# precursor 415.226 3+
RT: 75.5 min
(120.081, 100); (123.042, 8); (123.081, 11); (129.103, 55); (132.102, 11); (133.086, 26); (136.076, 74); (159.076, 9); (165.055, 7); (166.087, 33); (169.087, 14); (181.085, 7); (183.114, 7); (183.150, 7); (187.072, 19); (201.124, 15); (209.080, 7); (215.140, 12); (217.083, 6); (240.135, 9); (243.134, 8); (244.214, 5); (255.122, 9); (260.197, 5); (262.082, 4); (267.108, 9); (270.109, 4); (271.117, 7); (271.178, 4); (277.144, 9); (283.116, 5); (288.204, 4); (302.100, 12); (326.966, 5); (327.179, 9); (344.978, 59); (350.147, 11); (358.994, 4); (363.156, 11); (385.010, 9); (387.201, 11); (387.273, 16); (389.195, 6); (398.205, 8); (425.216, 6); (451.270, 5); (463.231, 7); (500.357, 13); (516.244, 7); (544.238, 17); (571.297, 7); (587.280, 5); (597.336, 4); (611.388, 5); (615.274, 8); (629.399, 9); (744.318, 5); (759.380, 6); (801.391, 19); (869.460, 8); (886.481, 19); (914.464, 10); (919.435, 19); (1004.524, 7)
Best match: REEEAELVRL (90%)
Mods: none
Formula: C52H90N16O19
Intensity explained: 13%
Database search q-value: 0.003
Protein: Alpha-ketoglutarate-dependent dioxygenase alkB homolog 4 (ALKBH4, Q9NXW9)
Residues the ladder does not order: R1-E4
Explained peaks: 132.102 = y(1), 288.204 = y(2), 387.273 = y(3), 500.357 = y(4), 629.399 = y(5), 544.238 = b(4), 615.274 = b(5), 744.318 = b(6), 271.178 = y(2)-NH3, 611.388 = y(5)-H2O, 387.201 = a(3), 516.244 = a(4), 587.280 = a(5)

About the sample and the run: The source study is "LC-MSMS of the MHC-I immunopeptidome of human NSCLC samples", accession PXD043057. The sample was obtained from Homo sapiens. The spectra come from peptides that were not subjected to protease digestion. The data come from orbitrap.